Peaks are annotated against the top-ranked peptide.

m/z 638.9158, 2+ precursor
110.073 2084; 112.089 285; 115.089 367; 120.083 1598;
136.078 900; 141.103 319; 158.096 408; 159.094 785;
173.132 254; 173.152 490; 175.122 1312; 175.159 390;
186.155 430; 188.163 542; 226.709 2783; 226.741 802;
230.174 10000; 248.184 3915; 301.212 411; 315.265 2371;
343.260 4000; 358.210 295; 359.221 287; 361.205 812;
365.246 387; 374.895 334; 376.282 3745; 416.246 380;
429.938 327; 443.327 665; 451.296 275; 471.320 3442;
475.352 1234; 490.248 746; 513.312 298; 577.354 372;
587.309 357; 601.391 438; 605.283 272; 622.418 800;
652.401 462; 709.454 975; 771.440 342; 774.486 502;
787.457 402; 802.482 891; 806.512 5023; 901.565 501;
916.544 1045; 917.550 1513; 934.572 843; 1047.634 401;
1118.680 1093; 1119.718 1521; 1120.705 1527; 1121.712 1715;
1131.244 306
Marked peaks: 120.08: imm F; 230.17: cleaved tag; 315.27: a(1); 343.26: b(1); 376.28: y(1); 443.33: a(2); 471.32: b(2); 475.35: y(2); 622.42: y(3); 709.45: y(4); 774.49: a(5); 802.48: b(5); 806.51: y(5); 917.55: y(6)-NH3; 934.57: y(6)
Top candidate: (tmt)-IQPSFVK(tmt)
Estimated probability: 0.99
Could also be: n/a
PTMs: a TMT 6/10/11-plex tag on the N-terminus and a TMT 6/10/11-plex tag on K7; Mass error: +16.7 ppm; Share of listed intensity explained: 55%; Cleavages seen: 6 of 6; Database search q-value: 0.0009

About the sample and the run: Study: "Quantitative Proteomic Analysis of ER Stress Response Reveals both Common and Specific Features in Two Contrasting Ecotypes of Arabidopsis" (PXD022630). Species sampled: Arabidopsis thaliana. Sample details: material: whole seedlings. Proteins were cut into peptides with trypsin. Setup: Q Exactive, HCD.